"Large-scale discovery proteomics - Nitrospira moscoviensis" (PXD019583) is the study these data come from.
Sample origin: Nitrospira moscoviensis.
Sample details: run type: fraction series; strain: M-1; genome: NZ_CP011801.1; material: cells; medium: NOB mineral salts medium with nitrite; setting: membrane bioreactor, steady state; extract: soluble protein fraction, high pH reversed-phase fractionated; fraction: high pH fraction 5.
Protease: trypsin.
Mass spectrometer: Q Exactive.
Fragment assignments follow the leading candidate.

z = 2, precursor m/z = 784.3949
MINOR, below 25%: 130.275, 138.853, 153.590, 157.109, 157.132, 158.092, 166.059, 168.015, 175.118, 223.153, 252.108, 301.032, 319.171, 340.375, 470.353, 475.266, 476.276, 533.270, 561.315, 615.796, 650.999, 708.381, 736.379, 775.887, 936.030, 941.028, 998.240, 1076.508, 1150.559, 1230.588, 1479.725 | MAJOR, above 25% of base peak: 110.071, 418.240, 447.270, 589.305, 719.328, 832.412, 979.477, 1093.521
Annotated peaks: immonium H at 110.07, y1-H2O at 157.11, y1-NH3 at 158.09, y1 at 175.12, internal HN at 252.11, y3 at 319.17, y4 at 418.24, a4 at 447.27, b4 at 475.27, y5 at 533.27, a5 at 561.32, b5 at 589.31, y11++ at 615.80, a6 at 708.38, y7 at 719.33, b6 at 736.38, parent-NH3++ at 775.89, y8 at 832.41, y9 at 979.48, y10-NH3 at 1076.51, y10 at 1093.52, b10 at 1150.56, y11 at 1230.59
Best match: (-17.03)-QILHNFIGEDVSGR
How sure: secure
Mods: cyclisation to pyroglutamate on the N-terminus
Molecular formula: C69H106N20O22
Error: -2.4 ppm
Intensity explained: 83%
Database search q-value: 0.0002
Protein match: Uncharacterized protein (NITMOv2_2530, A0A0K2GDC5)
Position in protein: 376-389
Species: Nitrospira moscoviensis
Observed mass: 1566.775 Da
Order not shown by the fragments: Q1-L3, G8-E9, S12-G13